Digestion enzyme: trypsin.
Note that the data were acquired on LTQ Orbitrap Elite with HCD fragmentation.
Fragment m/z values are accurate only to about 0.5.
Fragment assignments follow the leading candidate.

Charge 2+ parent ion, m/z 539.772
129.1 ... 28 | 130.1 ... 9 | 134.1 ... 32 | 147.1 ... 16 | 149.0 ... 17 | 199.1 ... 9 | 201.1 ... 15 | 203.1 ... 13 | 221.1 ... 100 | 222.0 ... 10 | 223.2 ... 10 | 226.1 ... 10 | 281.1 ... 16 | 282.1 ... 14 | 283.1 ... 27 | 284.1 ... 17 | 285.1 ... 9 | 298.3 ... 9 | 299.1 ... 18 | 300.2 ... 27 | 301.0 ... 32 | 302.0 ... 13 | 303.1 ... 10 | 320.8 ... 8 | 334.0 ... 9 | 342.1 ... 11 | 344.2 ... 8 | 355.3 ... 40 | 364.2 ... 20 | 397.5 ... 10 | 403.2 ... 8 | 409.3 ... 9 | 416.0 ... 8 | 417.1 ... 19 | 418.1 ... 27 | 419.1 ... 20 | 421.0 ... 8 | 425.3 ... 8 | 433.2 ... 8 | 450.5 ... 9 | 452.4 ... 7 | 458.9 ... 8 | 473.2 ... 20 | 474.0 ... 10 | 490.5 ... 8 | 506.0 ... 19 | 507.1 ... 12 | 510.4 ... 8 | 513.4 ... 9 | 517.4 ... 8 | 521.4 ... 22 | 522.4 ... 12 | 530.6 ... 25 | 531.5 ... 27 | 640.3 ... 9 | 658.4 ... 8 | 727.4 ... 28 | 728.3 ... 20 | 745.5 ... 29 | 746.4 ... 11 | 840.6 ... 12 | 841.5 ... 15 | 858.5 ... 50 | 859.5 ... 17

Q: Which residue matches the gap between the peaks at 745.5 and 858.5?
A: Observed difference: 113.0. Matching residue: leucine or isoleucine (L/I). Residue mass: 113.1.

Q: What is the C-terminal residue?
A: Aspartate, D.

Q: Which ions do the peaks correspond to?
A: y1 +D (134.1), y2 +S (221.1), y3 +L (334.0), b3 +KVN (342.1), b6 +TNT (658.4), b7 +S (745.5), b8 +L (858.5), y2-H2O (203.1), y4-H2O (403.2), b4-H2O (425.3), b6-H2O (640.3), b7-H2O (727.4), b8-H2O (840.6), b8-NH3 (841.5), b7 M+1 (746.4), b8 M+1 (859.5)

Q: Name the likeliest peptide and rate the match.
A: KVNTNTSLSD
Match probability: 99%
Next best: none found

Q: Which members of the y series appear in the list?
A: y1, y2 and y3.

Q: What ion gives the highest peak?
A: Ion y2 is the peak at m/z 221.1: the last 2 residues (SD), charge 1+.

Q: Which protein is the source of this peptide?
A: Cellulosome anchoring protein cohesin region (Ccel_1543, B8I269, Ruminiclostridium cellulolyticum), residues 134 to 143.

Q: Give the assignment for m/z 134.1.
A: Identity of m/z 134.1: y1 - the last residue (D), charge 1+.